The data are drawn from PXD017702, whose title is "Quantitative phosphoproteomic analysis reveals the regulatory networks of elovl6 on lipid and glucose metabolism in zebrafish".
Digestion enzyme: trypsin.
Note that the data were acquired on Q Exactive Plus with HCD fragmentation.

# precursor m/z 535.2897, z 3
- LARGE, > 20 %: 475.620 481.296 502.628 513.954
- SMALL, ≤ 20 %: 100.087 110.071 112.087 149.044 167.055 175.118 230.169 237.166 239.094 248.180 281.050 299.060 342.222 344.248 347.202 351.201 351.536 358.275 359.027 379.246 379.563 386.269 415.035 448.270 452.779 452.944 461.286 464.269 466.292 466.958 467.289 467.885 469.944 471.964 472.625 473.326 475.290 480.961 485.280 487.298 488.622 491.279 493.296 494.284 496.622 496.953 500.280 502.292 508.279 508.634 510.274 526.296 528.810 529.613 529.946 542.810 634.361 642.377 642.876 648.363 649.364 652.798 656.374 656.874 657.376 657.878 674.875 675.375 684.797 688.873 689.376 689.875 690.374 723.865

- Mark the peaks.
  473.326 is y2, 237.166 is y2(2+), 379.246 is y4(2+), 452.779 is y5(2+), 386.269 is b1, 358.275 is a1, 502.628 is p-98(3+), 513.954 is p-64(3+), 529.613 is p-17(3+), 112.087 is immonium R-17, 230.169 is whole tag, 529.946 is p-17(3+) isotope

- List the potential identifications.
  (tmt)-RM(ox)S(ph)FQRPK(tmt)
Match confidence: near certain, 98%

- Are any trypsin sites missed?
  Yes, 1: after R1.

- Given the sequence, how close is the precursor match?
  The theoretical m/z is 535.2897, which gives an error of +0.1 ppm.

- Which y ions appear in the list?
  y2, y4 and y5.

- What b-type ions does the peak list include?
  b1.